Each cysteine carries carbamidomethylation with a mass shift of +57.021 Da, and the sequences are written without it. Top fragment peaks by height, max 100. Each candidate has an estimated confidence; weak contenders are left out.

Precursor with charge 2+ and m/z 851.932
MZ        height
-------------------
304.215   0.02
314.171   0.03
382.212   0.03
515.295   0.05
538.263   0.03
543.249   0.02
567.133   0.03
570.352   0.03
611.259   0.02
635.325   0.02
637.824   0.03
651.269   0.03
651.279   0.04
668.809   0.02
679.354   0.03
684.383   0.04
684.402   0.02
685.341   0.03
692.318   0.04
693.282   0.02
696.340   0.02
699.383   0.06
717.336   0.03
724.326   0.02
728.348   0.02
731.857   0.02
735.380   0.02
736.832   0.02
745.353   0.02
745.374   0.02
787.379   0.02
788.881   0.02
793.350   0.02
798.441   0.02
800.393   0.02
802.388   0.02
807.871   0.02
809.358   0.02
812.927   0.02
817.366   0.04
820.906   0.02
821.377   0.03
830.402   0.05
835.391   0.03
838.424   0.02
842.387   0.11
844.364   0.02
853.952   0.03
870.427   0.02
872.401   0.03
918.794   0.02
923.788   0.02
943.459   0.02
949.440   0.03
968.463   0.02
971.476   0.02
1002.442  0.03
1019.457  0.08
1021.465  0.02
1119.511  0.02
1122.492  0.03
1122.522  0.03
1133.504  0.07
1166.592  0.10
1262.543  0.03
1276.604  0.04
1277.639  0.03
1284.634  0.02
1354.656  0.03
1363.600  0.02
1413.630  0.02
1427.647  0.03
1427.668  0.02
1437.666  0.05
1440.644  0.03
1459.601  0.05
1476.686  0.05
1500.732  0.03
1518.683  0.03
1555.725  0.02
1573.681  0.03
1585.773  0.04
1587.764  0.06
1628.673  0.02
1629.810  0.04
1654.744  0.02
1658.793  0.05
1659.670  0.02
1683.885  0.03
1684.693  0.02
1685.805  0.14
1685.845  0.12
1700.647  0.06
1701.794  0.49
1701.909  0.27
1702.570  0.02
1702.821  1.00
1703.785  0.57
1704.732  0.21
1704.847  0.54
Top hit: ILITENPETTNSADGK
Estimated confidence: 0.90
Lower-ranked matches: -
Mods: none
Elemental formula: C71H119N19O29
Calculated monoisotopic mass: 1701.8421 Da
Intensity explained: 6%
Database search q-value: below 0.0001
Taxon: Chryseobacterium nematophagum
Neutral mass: 1701.849 Da
Residues whose order the peaks leave open: P7-T9, T10-K16
Peak assignments: 570.352 b5 | 684.402 b6 | 692.318 y7 | 1002.442 y10-NH3 | 1019.457 y10 | 1133.504 y11 | 1262.543 y12 | 1363.600 y13 | 1476.686 y14

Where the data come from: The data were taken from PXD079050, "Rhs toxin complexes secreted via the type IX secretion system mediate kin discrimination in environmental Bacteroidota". Source organism: Chryseobacterium nematophagum. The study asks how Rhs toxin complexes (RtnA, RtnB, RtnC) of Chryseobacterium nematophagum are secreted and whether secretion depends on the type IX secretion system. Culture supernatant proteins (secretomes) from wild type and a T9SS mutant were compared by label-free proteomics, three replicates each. Recorded for this sample: material: culture supernatant (secreted proteins); time: overnight culture; extract: TCA precipitation. The peptides come from proteins digested with trypsin. MS instrument: timsTOF HT.